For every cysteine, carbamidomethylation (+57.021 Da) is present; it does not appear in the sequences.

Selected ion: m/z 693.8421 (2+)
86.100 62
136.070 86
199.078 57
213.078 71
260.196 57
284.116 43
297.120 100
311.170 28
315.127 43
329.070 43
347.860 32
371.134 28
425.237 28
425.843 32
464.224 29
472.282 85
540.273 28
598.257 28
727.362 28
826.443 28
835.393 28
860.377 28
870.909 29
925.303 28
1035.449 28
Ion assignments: 260.196 = y2 +IK, 472.282 = y4 +PD, 315.127 = b3 +EGQ, 297.120 = b3-18
Rank 1: EGQVLADSDPDIK - fairly high
Modifications: none
Theoretical neutral mass: 1385.6674 Da
Error: +1.6 ppm
Explained intensity: 26%
Cleavages seen: 3 of 12
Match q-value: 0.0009

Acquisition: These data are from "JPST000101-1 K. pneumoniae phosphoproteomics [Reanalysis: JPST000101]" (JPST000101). Organism of origin: Klebsiella pneumoniae. Conditions of this sample: extract: phosphopeptide enrichment. Enzyme: trypsin. The peptides were measured on TripleTOF 5600.